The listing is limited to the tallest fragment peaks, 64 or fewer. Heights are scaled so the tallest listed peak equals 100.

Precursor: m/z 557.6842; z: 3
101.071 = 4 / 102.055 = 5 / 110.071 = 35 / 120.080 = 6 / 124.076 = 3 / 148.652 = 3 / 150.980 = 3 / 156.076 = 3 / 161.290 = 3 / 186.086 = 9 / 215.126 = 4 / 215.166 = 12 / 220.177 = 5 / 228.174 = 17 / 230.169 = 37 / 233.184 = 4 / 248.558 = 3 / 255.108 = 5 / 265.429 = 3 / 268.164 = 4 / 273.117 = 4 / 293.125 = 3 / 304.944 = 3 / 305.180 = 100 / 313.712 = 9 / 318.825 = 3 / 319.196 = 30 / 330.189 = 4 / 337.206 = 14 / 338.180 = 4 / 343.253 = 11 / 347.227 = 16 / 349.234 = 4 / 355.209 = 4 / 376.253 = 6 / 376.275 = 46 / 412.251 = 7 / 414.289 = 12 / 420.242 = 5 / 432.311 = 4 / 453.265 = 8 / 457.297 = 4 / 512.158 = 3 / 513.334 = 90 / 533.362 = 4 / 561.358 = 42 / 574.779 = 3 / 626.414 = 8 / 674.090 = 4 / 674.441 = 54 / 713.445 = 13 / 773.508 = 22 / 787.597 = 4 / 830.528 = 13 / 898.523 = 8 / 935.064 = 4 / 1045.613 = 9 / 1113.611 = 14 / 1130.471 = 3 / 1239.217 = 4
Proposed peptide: (+229.16)-LAFLVGQSLHK(+229.16) (0.99)
Mods: a TMT 6/10/11-plex tag on the N-terminus and a TMT 6/10/11-plex tag on K11 | Calculated monoisotopic mass: 1670.0285 Da | Precursor mass error: +1.4 ppm | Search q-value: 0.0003
Annotation:
y2: 513.33
b4: 674.44
y1: 376.28
b3: 561.36
cleaved tag: 230.17
immonium H: 110.07
b5: 773.51
y4: 713.45
b6: 830.53
b2: 414.29
b1: 343.25
internal GQ: 186.09
y3²⁺: 313.71
b8: 1045.61
y6: 898.52
y3: 626.41
y5-H2O²⁺: 412.25
immonium F: 120.08
internal GQS-H2O: 255.11
immonium Q: 101.07
a3: 533.36
internal GQS: 273.12
internal SLH: 338.18

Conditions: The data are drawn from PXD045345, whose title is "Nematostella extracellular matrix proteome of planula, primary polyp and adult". The sample material stems from Nematostella vectensis. Protease: trypsin. Data were collected on Q Exactive.